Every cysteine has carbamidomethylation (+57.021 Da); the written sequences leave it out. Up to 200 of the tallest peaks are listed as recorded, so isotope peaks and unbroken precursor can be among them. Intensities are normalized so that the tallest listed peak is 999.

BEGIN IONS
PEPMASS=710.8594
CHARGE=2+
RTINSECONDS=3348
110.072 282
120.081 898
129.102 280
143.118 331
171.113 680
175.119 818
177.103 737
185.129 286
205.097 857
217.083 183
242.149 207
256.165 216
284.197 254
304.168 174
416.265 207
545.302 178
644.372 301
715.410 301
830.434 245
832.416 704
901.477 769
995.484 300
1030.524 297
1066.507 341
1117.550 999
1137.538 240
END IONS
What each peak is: 175.119 y(1) | 416.265 y(3) | 545.302 y(4) | 644.372 y(5) | 715.410 y(6) | 830.434 y(7) | 901.477 y(8) | 1030.524 y(9) | 1117.550 y(10) | 205.097 b(2) | 304.168 b(3) | 177.103 a(2) | 143.118 int AV-CO | 171.113 int AV | 217.083 int SE | 242.149 int LQ | 120.081 F immonium
Candidate: GFVSEADAVELQR
Confidence: 99%
Chemical formula: C61H97N17O22
Precursor error: +3.4 ppm
Matched intensity: 74%
Bond coverage: 10 of 12
Precursor neutral mass: 1419.704 Da
Stretches of unproven order: G1-F2, L11-Q12

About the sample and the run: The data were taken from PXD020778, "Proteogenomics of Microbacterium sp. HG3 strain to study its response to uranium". Sampled organism(s): Microbacterium sp. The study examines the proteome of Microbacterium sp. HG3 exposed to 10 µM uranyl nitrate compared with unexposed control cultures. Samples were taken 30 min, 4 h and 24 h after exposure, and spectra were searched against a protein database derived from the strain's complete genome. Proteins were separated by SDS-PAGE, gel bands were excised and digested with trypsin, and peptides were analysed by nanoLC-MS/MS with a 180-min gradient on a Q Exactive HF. Sample conditions: strain: HG3. Proteolysis: trypsin. Data acquired on Q Exactive HF.